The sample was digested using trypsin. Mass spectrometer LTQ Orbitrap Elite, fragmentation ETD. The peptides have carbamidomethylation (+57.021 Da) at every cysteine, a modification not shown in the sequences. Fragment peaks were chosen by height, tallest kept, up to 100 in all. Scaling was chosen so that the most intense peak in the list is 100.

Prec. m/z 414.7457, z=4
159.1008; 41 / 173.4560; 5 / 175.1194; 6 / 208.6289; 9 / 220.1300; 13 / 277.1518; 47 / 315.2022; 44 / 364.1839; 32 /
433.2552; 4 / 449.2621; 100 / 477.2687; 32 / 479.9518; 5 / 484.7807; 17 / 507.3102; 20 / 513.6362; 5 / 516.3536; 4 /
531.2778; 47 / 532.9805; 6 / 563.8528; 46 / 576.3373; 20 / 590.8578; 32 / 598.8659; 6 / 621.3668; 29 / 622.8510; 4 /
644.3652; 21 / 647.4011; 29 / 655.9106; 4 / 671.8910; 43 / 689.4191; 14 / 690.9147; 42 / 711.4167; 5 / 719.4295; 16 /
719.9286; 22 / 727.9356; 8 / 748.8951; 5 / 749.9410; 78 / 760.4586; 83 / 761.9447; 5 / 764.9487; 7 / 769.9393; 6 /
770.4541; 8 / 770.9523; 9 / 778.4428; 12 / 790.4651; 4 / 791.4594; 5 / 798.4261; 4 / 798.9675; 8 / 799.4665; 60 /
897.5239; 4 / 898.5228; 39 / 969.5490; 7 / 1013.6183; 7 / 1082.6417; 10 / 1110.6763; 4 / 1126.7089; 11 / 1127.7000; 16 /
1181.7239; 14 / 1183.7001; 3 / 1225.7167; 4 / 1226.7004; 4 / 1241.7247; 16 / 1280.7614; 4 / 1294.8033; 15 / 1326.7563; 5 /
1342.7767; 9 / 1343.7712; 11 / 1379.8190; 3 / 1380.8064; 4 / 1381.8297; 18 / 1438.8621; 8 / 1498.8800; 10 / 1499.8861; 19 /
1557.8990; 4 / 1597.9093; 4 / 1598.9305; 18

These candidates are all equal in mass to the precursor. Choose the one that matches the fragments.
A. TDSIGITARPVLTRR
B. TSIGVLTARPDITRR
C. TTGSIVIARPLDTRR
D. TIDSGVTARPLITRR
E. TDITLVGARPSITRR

Option C: TTGSIVIARPLDTRR. c and z ions with a match: 11 for A, 19 for B, 30 for C, 11 for D and 11 for E.

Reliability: almost certain, 99%
Assignments: y1 175.1194 | z1 159.1008 | z2 315.2022 | z3 2+ 208.6289 | z4 531.2778 | z5 644.3652 | z7 897.5239 | z7 2+ 449.2621 | z8 2+ 484.7807 | z10 2+ 590.8578 | z11 2+ 647.4011 | z12 2+ 690.9147 | z13 2+ 719.4295 | z13 3+ 479.9518 | z14 3+ 513.6362 | c2 220.1300 | c3 277.1518 | c4 364.1839 | c5 477.2687 | c6 576.3373 | c7 689.4191 | c8 760.4586 | c10 1013.6183 | c10 2+ 507.3102 | c11 2+ 563.8528 | c12 1241.7247 | c12 2+ 621.3668 | c13 1342.7767 | c13 2+ 671.8910 | c14 1498.8800 | c14 2+ 749.9410 | z7+H 898.5228 | z9+H 1082.6417 | z11+H 1294.8033 | z12+H 1381.8297 | z13+H 1438.8621 | z13 2+ isotope 719.9286 | c13 isotope 1343.7712